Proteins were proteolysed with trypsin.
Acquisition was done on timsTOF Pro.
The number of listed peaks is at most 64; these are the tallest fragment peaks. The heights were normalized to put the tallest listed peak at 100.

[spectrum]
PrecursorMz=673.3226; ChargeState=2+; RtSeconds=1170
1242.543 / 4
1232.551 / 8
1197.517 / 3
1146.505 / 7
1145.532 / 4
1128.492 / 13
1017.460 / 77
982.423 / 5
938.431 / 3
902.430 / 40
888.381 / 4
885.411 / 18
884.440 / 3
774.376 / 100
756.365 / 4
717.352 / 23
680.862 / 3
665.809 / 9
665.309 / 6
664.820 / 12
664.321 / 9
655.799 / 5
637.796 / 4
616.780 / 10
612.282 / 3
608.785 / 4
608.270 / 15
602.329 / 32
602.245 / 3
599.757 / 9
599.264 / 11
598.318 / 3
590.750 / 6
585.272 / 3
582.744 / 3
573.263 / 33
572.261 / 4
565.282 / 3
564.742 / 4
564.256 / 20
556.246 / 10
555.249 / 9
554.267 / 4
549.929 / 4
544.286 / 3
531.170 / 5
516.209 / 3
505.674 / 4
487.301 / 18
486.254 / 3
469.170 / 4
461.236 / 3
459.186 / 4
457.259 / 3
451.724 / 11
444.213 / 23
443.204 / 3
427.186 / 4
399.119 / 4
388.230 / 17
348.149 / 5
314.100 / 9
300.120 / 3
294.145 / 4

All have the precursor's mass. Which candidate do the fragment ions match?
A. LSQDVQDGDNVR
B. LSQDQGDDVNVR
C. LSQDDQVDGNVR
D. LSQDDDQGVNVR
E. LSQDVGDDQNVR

B.

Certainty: near certain
Identified fragments:
| m/z | ion |
|---|---|
| 774.376 | y7 |
| 1017.460 | y9 |
| 902.430 | y8 |
| 573.263 | y10(2+) |
| 602.329 | y5 |
| 717.352 | y6 |
| 444.213 | b4 |
| 564.256 | y10-H2O(2+) |
| 487.301 | y4 |
| 885.411 | y8-NH3 |
| 388.230 | y3 |
| 608.270 | y11-NH3(2+) |
| 1128.492 | y10-NH3 |
| 664.820 | precursor-NH3(2+) |
| 451.724 | y8(2+) |
| 616.780 | y11(2+) |
| 555.249 | b5-NH3 |
| 664.321 | precursor-H2O(2+) |
| 1232.551 | y11 |
| 554.267 | b5-H2O |
| 564.742 | y10-NH3(2+) |
| 1145.532 | y10 |
| 459.186 | internal-SQDQ |
| 427.186 | b4-NH3 |
| 572.261 | b5 |
| 756.365 | y7-H2O |
| 443.204 | y8-NH3(2+) |